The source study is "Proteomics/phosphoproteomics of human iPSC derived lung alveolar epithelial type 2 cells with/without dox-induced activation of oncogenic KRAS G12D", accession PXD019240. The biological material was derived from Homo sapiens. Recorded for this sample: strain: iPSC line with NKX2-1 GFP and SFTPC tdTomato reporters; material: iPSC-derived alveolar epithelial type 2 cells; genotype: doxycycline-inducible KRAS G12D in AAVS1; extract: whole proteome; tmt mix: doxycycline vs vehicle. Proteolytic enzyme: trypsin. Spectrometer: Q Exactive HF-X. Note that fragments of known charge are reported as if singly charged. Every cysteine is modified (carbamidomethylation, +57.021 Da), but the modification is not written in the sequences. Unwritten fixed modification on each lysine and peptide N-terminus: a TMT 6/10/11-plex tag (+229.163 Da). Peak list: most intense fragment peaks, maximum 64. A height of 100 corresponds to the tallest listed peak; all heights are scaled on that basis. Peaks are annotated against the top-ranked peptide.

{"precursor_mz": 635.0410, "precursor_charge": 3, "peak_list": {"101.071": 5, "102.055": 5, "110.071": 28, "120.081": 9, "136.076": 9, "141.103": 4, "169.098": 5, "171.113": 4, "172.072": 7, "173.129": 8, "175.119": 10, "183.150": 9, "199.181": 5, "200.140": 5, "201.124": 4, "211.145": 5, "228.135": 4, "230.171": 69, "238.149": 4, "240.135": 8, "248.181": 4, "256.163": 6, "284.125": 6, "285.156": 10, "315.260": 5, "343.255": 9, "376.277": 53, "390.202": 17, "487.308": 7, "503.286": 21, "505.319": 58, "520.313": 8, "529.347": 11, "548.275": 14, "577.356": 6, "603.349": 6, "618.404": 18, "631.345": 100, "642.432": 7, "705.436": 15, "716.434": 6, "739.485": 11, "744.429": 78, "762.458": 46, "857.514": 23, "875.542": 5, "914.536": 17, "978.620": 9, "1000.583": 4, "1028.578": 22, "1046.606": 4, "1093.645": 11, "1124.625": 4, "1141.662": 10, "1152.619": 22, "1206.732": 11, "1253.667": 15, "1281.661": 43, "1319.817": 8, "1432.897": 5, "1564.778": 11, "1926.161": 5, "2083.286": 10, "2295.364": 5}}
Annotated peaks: 376.277 -> y1, 505.319 -> y2, 618.404 -> y3, 705.436 -> y4, 762.458 -> y5, 875.542 -> y6, 1046.606 -> y8, 390.202 -> b1, 503.286 -> b2, 631.345 -> b3, 744.429 -> b4, 857.514 -> b5, 914.536 -> b6, 1028.578 -> b7, 1141.662 -> b8, 487.308 -> y2-H2O, 603.349 -> a3, 716.434 -> a4, 1000.583 -> a7, 171.113 -> internal LG, 172.072 -> internal GN, 173.129 -> internal SL-CO, 200.140 -> internal NL-CO, 201.124 -> internal SL, 228.135 -> internal NL, 285.156 -> internal LGN, 101.071 -> immonium Q, 102.055 -> immonium E, 230.171 -> whole tag
Sequences that fit:
* CLQLLGNLGSLEK (confidence 0.99)
Formula: C78[13C]8H149N19[15N]2O24S
Theoretical neutral mass: 1902.1014 Da
Precursor error: -0.1 ppm
Share of listed intensity explained: 65%
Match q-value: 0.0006
Protein: Integrator complex subunit 4 (INTS4, Q96HW7)
Residues: 170-182
Species: Homo sapiens
Observed mass: 1902.101 Da